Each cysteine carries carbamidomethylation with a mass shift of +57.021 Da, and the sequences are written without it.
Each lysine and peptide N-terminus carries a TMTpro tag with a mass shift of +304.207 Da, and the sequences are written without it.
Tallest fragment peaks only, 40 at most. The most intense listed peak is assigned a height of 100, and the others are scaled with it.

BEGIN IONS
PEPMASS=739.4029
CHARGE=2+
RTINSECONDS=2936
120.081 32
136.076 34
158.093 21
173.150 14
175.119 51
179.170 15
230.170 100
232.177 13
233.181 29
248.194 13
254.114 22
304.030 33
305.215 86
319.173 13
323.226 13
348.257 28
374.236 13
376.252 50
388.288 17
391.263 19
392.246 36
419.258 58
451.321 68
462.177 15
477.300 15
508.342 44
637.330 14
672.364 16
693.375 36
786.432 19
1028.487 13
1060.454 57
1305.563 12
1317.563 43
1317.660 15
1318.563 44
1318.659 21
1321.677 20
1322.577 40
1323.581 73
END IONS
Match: ATCFQDK
Probability correct: 90%
Modifications: only the fixed ones; Formula: C52[13C]14H106N12[15N]4O19S; Theoretical neutral mass: 1476.7892 Da; Precursor error: +1.4 ppm; Share of listed intensity explained: 23%; Protein: Afamin, isoform CRA_c (Afm, A6KKF6); Organism: Rattus norvegicus
Labelled peaks:
m/z 120.081: imm F
m/z 305.215: intact tag
m/z 348.257: a1
m/z 376.252: b1
m/z 451.321: y1
m/z 477.300: b2
m/z 637.330: b3

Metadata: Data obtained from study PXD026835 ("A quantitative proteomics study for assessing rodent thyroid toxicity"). Sample: Rattus norvegicus. Sample details: strain: Wistar (RjHan:WI), male; material: liver; fraction: 1. The peptides come from proteins digested with trypsin. Spectra were recorded on Q Exactive HF using HCD fragmentation.